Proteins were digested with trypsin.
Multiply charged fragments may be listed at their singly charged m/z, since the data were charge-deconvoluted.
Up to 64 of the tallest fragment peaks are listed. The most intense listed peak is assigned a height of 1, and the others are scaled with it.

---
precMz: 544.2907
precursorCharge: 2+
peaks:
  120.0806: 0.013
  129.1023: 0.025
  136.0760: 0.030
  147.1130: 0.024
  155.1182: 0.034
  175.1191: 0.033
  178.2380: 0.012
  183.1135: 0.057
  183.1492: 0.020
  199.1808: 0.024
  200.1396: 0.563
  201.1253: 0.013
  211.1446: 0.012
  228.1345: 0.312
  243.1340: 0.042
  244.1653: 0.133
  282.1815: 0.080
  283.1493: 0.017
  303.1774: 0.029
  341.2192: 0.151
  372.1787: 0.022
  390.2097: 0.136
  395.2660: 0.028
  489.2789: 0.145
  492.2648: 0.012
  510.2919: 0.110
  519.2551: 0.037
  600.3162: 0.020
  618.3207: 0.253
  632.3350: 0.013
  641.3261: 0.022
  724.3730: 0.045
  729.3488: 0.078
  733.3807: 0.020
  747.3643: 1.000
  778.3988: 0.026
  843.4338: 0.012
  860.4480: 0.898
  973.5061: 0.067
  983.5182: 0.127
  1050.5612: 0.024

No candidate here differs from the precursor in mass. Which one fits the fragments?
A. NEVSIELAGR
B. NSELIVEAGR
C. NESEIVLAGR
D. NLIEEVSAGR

Answer: D
How many b and y ions does each candidate match? 2 for A, 2 for B, 2 for C and 9 for D.

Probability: 99%
Peak assignments:
y1+	175.1191
a2+	200.1396
b2+	228.1345
internal-IE	243.1340
y3+	303.1774
b3+	341.2192
internal-IEE	372.1787
y4+	390.2097
y5+	489.2789
y6-H2O+	600.3162
y6+	618.3207
y7-H2O+	729.3488
y7+	747.3643
y8+	860.4480